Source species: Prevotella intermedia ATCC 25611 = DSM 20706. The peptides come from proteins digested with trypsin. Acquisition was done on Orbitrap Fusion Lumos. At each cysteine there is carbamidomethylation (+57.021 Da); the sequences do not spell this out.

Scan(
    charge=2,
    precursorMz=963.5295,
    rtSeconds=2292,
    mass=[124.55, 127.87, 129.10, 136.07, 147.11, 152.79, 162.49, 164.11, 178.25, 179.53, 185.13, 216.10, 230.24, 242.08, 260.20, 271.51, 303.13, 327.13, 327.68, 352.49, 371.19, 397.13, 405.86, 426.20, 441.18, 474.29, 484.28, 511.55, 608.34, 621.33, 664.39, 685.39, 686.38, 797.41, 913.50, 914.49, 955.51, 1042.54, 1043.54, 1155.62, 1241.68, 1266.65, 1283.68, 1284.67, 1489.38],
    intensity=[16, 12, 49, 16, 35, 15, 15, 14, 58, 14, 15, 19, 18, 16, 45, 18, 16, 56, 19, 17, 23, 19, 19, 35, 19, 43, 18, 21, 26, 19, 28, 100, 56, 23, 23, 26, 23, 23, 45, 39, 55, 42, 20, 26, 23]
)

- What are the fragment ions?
  685.39: y6 | 327.13: int PND | 1241.68: b11 | 129.10: y1-H2O | 260.20: y2 | 474.29: y4 | 1266.65: y11-NH3 | 1155.62: y10 | 147.11: y1 | 426.20: int PNDV | 1284.67: y11 M+1 | 1042.54: y9 | 913.50: y8 | 371.19: int QLE | 1283.68: y11 | 303.13: int TNS

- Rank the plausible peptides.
  KVTNSIQLEVEPNDVIK, probability 99%

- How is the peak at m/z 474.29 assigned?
  Ion y4 is the peak at m/z 474.29: the last 4 residues (DVIK), charge 1+.

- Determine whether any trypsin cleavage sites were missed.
  1 altogether: after K1.

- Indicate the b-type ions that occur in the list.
  b11.

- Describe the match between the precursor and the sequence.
  Theoretical m/z 963.5308; mass error -1.3 ppm.